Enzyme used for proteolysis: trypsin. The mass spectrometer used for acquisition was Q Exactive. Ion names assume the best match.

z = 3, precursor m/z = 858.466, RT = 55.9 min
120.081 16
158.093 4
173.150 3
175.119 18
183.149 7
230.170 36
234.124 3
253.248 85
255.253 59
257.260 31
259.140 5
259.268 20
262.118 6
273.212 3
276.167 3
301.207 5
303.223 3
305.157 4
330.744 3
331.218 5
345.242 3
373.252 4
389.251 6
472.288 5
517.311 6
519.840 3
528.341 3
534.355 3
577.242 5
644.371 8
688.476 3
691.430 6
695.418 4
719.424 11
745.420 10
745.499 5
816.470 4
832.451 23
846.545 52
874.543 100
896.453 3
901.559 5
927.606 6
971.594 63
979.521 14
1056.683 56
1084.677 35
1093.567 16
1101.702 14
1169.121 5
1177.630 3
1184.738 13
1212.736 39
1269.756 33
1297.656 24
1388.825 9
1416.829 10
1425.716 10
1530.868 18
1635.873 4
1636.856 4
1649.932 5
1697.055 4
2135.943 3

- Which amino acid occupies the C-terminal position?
  R (arginine).

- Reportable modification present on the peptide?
  Yes. Reportable: a TMT 6/10/11-plex tag on the N-terminus, a TMT 6/10/11-plex tag on K2 and oxidation on M16.

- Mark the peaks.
  175.119 -> y1 +R, 276.167 -> y2 +T, 389.251 -> y3 +I, 896.453 -> y8, 331.218 -> b1 +(+229.16)-T, 688.476 -> b2 +K(+229.16), 745.499 -> b3 +G, 373.252 -> b3++, 874.543 -> b4 +E, 971.594 -> b5 +P, 1084.677 -> b6 +I, 1212.736 -> b7 +Q, 1269.756 -> b8 +G, 1416.829 -> b9 +F, 1530.868 -> b10 +N, 158.093 -> y1-NH3, 259.140 -> y2-NH3, 472.288 -> y4-CH4SO, 644.371 -> y6-CH4SO, 745.420 -> y7-CH4SO, 832.451 -> y8-CH4SO, 979.521 -> y9-CH4SO, 1093.567 -> y10-CH4SO, 1297.656 -> y12-CH4SO, 1425.716 -> y13-CH4SO, 303.223 -> a1, 846.545 -> a4, 1056.683 -> a6, 1184.738 -> a7, 1388.825 -> a9, 120.081 -> Imm-F, 230.170 -> intact tag

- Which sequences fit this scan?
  {"(+229.16)-TK(+229.16)GEPIQGFNFSTTAM(+15.99)ITR": 0.99}

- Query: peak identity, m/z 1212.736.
  The signal at m/z 1212.736 corresponds to b7, namely the first 7 residues (TKGEPIQ), charge 1+.

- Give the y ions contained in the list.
  y1, y2, y3 and y8.

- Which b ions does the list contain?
  b1, b2, b3, b4, b5, b6, b7, b8, b9 and b10.

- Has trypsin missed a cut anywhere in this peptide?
  Count: 1. Location: after K2.